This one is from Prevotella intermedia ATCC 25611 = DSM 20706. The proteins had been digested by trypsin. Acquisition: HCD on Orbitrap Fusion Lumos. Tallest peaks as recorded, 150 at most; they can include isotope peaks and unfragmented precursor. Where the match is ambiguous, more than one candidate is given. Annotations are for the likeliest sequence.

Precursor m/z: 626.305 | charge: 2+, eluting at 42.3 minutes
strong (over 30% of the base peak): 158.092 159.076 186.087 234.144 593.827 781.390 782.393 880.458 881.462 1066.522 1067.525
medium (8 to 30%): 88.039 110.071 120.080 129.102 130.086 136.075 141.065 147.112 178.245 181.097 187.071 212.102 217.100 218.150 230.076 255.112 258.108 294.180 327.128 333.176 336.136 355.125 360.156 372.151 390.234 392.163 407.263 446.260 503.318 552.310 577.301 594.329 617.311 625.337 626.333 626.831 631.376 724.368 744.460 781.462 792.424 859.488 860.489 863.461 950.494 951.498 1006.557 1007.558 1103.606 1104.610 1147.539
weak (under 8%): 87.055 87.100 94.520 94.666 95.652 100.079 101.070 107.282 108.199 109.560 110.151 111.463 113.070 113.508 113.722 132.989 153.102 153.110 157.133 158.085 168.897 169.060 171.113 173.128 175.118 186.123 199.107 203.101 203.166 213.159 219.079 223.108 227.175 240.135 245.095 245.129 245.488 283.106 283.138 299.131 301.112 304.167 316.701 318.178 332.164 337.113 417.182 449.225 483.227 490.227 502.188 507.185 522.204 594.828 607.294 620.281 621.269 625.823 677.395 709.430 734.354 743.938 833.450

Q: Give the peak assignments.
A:
m/z 781.390: y7
m/z 158.092: a2
m/z 880.458: y8
m/z 1066.522: y10
m/z 782.393: y7 M+1
m/z 881.462: y8 M+1
m/z 186.087: b2
m/z 159.076: int. AN[Deamidated]-CO
m/z 1067.525: y10 M+1
m/z 129.102: y1-H2O
m/z 147.112: y1
m/z 333.176: y3
m/z 120.080: imm. F
m/z 951.498: y9
m/z 577.301: y5
m/z 218.150: y2
m/z 446.260: y4
m/z 724.368: y6
m/z 187.071: int. AN[Deamidated]
m/z 372.151: b4
m/z 88.039: imm. D
m/z 360.156: int. MID
m/z 355.125: b4-NH3
m/z 336.136: int. GFM
m/z 130.086: y1-NH3
m/z 258.108: int. AN[Deamidated]A
m/z 171.113: int. AV
m/z 301.112: b3
m/z 283.106: b3-H2O
m/z 449.225: int. GFMI
m/z 304.167: int. VGF
m/z 245.129: int. MI
m/z 169.060: b2-NH3
m/z 87.055: a1

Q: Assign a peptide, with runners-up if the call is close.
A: NAN[Deamidated]AVGFMIDAK
Confidence: 0.98

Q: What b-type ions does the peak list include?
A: b2, b3 and b4.

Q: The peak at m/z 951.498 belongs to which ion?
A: The ion observed at m/z 951.498 is y9. It represents the last 9 residues (AVGFMIDAK), charge 1+.

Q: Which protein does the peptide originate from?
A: Peptidase (CTM50_07805, A0A246EVP6), residues 567 to 578; it is shared, with other genes numbering 12.

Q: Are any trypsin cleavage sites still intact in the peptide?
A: Zero.